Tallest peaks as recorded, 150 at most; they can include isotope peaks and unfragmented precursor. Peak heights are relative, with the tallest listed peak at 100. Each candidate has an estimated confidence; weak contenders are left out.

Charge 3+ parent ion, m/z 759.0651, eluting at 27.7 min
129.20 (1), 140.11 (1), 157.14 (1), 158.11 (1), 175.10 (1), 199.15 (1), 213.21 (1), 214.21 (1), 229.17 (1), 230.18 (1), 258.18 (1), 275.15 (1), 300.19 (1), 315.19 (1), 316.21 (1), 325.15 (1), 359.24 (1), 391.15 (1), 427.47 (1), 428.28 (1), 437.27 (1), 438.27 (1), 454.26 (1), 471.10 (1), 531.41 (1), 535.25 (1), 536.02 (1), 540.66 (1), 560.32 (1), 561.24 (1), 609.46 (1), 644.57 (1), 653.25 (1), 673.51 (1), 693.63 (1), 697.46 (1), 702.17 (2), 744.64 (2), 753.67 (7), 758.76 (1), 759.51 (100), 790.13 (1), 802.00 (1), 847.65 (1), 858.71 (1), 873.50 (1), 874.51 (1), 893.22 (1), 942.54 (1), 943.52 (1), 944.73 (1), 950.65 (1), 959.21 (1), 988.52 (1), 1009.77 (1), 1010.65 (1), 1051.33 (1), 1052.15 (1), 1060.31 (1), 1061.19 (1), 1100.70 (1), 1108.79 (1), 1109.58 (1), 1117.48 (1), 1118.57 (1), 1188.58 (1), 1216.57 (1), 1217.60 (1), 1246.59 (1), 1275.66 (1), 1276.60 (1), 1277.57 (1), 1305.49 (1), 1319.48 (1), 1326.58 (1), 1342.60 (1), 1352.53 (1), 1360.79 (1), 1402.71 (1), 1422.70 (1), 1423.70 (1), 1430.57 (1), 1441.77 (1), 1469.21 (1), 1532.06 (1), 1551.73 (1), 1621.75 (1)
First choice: RTPVKDRFSAEDEALSNIAR
Posterior probability: 99%
Alternatives: -
Mods: none; Formula: C96H159N31O33; Precursor error: +0.8 ppm; Share of listed intensity explained: 10%; Bonds covered: 14 of 19; From protein: Leucine-rich repeat flightless-interacting protein 2 (Lrrfip2, Q91WK0); Position in protein: 10-29; Measured neutral mass: 2274.173 Da
Fragment matches: y1-H2O (157.14); y1 (175.10); b2 (258.18); b7^2+ (427.47); y5 (560.32); y5 isotope (561.24); b11^2+ (644.57); y6 (673.51); b6 (697.46); b12^2+ (702.17); y7 (744.64); y14^2+ (790.13); b14^2+ (802.00); y15^2+ (847.65); b15^2+ (858.71); y8 (873.50); y8 isotope (874.51); b17^2+ (959.21); y9 (988.52); y18^2+ (1009.77); y19^2+ (1060.31); y11 (1188.58); y12 (1275.66); y12 isotope (1276.60); b12 (1402.71); y13 (1422.70); y13 isotope (1423.70)

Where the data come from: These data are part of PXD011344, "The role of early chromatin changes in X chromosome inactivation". The sample analysed here came from Mus musculus. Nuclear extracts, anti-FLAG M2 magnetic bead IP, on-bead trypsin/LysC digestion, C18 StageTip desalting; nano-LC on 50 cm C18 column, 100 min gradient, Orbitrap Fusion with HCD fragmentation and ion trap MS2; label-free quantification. The enzyme used for digestion was trypsin. Fragmentation: HCD; instrument: Orbitrap Fusion. The fragment scans are low resolution (about ±0.5 m/z).